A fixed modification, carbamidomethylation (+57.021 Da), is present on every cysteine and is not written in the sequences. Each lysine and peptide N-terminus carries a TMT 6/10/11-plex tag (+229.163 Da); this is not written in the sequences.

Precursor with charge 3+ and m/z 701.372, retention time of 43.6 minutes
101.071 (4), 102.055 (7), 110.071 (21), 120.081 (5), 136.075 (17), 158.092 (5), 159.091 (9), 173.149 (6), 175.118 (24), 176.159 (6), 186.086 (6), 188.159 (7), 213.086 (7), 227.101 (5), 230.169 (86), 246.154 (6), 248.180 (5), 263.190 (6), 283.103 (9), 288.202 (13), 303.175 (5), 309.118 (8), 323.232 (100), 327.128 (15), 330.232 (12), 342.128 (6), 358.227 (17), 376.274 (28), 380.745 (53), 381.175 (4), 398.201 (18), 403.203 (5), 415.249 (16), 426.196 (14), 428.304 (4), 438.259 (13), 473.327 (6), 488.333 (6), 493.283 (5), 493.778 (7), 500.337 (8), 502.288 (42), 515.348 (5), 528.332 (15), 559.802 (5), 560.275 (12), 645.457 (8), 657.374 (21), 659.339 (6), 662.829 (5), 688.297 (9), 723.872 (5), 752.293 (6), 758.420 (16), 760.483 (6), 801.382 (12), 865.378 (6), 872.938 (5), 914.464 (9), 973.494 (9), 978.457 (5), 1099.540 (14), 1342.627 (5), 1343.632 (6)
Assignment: QGIETPEDQN[Deamidated]DLRK
Probability correct: 0.95
Not ruled out: -
Elemental formula: C83[13C]8H150N22[15N]2O32
Monoisotopic mass: 2101.1057 Da
Intensity explained: 62%
Protein: Splicing factor 1 (Sf1, Q64213)
Position in protein: 228-241
Protein's organism: Mus musculus
Identified fragments:
376.274 y1
645.457 y3
323.232 y3++
760.483 y4
380.745 y4++
438.259 y5++
502.288 y6++
559.802 y7++
872.938 y13++
358.227 b1
415.249 b2
528.332 b3
657.374 b4
758.420 b5
1099.540 b8
1342.627 b10
515.348 y2-NH3
493.283 y6-H2O++
493.778 y6-NH3++
330.232 a1
500.337 a3
227.101 int(PE)
342.128 int(PED)
101.071 imm. Q
102.055 imm. E
230.169 whole tag
1343.632 b10 13C

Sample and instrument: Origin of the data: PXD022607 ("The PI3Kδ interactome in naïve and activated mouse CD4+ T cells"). Sample: Mus musculus. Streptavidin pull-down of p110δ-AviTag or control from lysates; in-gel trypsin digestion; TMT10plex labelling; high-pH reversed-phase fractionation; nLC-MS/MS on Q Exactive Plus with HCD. Experimental condition: material: CD4+ T cell blasts; extract: streptavidin affinity purification; mixed: p110δ-AviTag vs control pull-down, unstimulated vs TCR-stimulated. Cleavage enzyme: trypsin. Spectra were acquired by HCD fragmentation; the instrument was Q Exactive Plus.